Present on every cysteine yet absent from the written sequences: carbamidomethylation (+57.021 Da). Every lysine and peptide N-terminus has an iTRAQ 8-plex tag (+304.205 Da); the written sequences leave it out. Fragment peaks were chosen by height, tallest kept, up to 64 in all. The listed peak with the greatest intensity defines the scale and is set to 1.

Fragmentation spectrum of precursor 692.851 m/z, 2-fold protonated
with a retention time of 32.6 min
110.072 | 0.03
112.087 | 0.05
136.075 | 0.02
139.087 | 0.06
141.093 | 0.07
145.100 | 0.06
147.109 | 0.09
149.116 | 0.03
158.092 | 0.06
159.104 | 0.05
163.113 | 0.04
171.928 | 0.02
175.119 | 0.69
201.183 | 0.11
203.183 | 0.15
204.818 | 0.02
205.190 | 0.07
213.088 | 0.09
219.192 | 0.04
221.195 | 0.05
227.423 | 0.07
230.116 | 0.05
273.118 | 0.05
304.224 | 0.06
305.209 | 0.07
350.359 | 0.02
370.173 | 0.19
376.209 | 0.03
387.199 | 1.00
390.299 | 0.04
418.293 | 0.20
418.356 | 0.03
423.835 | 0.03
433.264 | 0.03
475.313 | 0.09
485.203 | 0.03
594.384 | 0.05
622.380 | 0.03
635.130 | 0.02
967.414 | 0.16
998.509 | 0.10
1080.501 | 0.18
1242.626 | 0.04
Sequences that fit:
* LGFSSSDPDR | 95%
Mods: only the fixed ones; Formula: C52[13C]7H93N16[15N]O21; Monoisotopic mass: 1383.6937 Da; Bonds covered: 5 of 9; Residues the ladder does not order: S4-D7, P8-D9
Annotation:
- 387.199: y3+
- 175.119: y1+
- 418.293: b1+
- 370.173: y3-NH3+
- 967.414: y9+
- 998.509: b7+
- 475.313: b2+
- 213.088: internal-DP
- 158.092: y1-NH3+
- 112.087: immonium R-NH3
- 594.384: a3+
- 273.118: y2-NH3+
- 390.299: a1+
- 485.203: y4-NH3+
- 622.380: b3+

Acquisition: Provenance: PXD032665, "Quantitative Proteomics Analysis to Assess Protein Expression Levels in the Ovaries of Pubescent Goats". The material is from Capra hircus. Recorded for this sample: strain: Anhui white goat; material: ovary; itraq mix: prepubertal and pubertal ovaries. The proteins had been digested by trypsin. Spectra from Q Exactive HF.